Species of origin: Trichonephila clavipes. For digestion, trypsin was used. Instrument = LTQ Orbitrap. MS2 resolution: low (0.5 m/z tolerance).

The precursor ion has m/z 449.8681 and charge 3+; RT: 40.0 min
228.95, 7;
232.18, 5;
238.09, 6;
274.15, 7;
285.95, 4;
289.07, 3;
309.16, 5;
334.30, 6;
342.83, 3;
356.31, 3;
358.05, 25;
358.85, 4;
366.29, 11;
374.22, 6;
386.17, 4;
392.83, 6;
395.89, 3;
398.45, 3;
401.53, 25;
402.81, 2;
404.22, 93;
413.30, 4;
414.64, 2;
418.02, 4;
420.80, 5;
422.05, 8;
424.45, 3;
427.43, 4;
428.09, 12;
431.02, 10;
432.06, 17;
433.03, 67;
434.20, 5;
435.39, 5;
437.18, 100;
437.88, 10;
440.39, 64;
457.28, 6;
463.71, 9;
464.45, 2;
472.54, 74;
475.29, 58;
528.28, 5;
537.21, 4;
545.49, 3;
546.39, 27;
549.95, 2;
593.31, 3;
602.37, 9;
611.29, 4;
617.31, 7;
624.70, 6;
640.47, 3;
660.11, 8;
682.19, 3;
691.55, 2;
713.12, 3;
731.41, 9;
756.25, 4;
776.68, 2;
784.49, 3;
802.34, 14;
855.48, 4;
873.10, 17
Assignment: GSGGDSGAAAAAADGGR, high
Modified residues: none
Intensity explained: 55%
Organism: Trichonephila clavipes
Precursor neutral mass: 1346.582 Da
Residues whose order the peaks leave open: G1-S2, G3-D5, S6-A10, G16-R17
Interpreted peaks:
228.95, 7 = n/a;
232.18, 5 = y2;
238.09, 6 = n/a;
274.15, 7 = n/a;
285.95, 4 = n/a;
289.07, 3 = y3;
309.16, 5 = n/a;
334.30, 6 = n/a;
342.83, 3 = n/a;
356.31, 3 = n/a;
358.05, 25 = n/a;
358.85, 4 = n/a;
366.29, 11 = b10++;
374.22, 6 = b5;
386.17, 4 = n/a;
392.83, 6 = n/a;
395.89, 3 = n/a;
398.45, 3 = n/a;
401.53, 25 = b11++;
402.81, 2 = n/a;
404.22, 93 = y4;
413.30, 4 = n/a;
414.64, 2 = n/a;
418.02, 4 = n/a;
420.80, 5 = n/a;
422.05, 8 = n/a;
424.45, 3 = n/a;
427.43, 4 = n/a;
428.09, 12 = n/a;
431.02, 10 = n/a;
432.06, 17 = n/a;
433.03, 67 = n/a;
434.20, 5 = n/a;
435.39, 5 = n/a;
437.18, 100 = b12++;
437.88, 10 = n/a;
440.39, 64 = n/a;
457.28, 6 = y5-H2O;
463.71, 9 = b13-H2O++;
464.45, 2 = n/a;
472.54, 74 = b13++;
475.29, 58 = y5;
528.28, 5 = y6-H2O;
537.21, 4 = n/a;
545.49, 3 = n/a;
546.39, 27 = y6;
549.95, 2 = n/a;
593.31, 3 = n/a;
602.37, 9 = y15++;
611.29, 4 = n/a;
617.31, 7 = y7;
624.70, 6 = n/a;
640.47, 3 = n/a;
660.11, 8 = n/a;
682.19, 3 = n/a;
691.55, 2 = n/a;
713.12, 3 = n/a;
731.41, 9 = b10;
756.25, 4 = n/a;
776.68, 2 = n/a;
784.49, 3 = n/a;
802.34, 14 = b11;
855.48, 4 = n/a;
873.10, 17 = n/a